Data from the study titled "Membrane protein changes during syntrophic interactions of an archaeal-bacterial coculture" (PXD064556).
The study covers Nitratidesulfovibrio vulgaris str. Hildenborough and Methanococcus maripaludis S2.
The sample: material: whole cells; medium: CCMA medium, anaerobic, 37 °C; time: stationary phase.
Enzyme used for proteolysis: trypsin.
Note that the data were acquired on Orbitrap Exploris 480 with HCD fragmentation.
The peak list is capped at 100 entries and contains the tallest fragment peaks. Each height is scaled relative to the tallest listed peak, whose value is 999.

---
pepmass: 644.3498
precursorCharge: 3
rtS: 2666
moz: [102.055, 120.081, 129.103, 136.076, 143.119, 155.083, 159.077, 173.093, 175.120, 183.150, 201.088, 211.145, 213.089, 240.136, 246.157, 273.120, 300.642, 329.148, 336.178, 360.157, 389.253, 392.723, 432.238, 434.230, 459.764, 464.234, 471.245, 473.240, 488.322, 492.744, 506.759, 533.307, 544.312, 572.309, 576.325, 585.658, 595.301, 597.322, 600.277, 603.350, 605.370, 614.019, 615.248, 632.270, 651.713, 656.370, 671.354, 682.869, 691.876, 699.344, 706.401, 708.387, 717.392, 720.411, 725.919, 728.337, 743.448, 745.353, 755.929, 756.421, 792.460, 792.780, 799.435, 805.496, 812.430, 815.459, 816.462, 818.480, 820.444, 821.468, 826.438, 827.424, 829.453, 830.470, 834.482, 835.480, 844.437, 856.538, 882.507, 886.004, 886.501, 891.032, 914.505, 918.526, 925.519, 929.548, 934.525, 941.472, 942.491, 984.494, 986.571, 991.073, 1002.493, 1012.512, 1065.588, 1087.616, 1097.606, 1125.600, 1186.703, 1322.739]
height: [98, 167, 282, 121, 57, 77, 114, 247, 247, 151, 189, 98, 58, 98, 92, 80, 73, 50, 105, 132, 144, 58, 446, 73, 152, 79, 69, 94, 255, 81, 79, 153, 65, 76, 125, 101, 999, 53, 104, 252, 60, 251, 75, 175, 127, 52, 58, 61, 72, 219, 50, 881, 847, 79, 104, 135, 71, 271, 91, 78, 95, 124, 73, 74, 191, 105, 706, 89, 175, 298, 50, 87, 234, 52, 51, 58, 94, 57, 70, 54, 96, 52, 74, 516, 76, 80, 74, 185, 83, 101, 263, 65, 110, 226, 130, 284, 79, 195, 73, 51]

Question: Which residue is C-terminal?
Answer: Arginine (R)

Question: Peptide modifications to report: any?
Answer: None.

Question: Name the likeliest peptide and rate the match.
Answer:
* TGNPDFIVTGIVNDVTLR	99%

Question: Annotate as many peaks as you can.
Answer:
- 717.392: y6
- 816.462: y7
- 1087.616: y10
- 745.353: b7
- 986.571: y9
- 488.322: y4
- 603.350: y5
- 175.120: y1
- 632.270: b6
- 120.081: imm(F)
- 389.253: y3
- 360.157: internal PDF
- 159.077: b2
- 1002.493: b10
- 473.240: internal PDFI
- 273.120: b3
- 929.548: y8
- 572.309: internal PDFIV
- 615.248: b6-17
- 799.435: y7-17
- 544.312: y10^2+
- 329.148: internal VND
Apparently also in the isolation window: AEENRVIEAIKEKFPLLYWAR, charge 4, m/z 644.61; its peaks: b2 201.088, y2 246.157, y3 432.238, y4 595.301, b5 600.277, b6 699.344, y5 708.387, b7 812.430, y6 821.468, y7 918.526, b8 941.472, b9 1012.512, y8 1065.588, b10 1125.600, y10 1322.739